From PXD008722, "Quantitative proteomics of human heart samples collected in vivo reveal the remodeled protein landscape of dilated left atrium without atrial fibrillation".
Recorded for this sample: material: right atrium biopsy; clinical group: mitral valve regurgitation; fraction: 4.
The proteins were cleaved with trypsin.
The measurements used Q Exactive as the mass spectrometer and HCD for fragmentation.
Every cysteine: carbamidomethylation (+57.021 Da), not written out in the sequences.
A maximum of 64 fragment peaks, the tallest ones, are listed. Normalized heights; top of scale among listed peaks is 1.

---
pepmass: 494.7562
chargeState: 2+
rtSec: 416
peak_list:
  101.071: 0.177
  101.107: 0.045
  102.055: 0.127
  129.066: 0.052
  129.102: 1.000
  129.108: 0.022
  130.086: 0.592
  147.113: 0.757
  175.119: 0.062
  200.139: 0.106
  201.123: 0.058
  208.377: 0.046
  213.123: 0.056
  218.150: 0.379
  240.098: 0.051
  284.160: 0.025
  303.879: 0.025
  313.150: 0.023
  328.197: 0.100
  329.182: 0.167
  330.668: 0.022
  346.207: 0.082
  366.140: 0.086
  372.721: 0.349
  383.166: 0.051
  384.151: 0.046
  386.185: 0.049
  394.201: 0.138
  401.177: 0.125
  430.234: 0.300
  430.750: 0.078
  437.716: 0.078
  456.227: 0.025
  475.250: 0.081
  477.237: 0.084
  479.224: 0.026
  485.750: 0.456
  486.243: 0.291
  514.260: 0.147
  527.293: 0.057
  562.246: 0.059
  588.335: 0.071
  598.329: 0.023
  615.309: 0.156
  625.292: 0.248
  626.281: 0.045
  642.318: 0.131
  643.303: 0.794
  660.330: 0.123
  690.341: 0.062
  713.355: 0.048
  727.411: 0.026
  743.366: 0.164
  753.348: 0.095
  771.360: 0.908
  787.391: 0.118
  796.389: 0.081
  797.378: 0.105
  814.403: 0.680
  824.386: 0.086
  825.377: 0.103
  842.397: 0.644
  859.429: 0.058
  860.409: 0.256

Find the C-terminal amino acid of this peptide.
Lysine [K].

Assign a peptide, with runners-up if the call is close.
EDRLEQAK (very high, 99%)

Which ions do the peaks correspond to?
147.113 y1, 218.150 y2, 346.207 y3, 475.250 y4, 588.335 y5, 372.721 y6(2+), 430.234 y7(2+), 401.177 b3, 514.260 b4, 643.303 b5, 771.360 b6, 386.185 b6(2+), 842.397 b7, 129.102 y1-18, 130.086 y1-17, 200.139 y2-18, 201.123 y2-17, 328.197 y3-18, 329.182 y3-17, 727.411 y6-17, 383.166 b3-18, 384.151 b3-17, 625.292 b5-18, 626.281 b5-17, 313.150 b5-18(2+), 753.348 b6-18, 824.386 b7-18, 825.377 b7-17, 102.055 a1, 615.309 a5, 743.366 a6, 814.403 a7, 485.750 parent-18(2+), 486.243 parent-17(2+), 527.293 int(RLEQ), 101.071 immonium Q, 101.107 immonium K

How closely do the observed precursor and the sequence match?
The calculated m/z equals 494.7565; accordingly, the error equals -0.7 ppm.

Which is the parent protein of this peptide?
Stimulator of interferon genes protein (STING1, Q86WV6), residues 282 to 289.

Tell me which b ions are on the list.
b3, b4, b5, b6 and b7.

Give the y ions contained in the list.
y1, y2, y3, y4, y5, y6 and y7.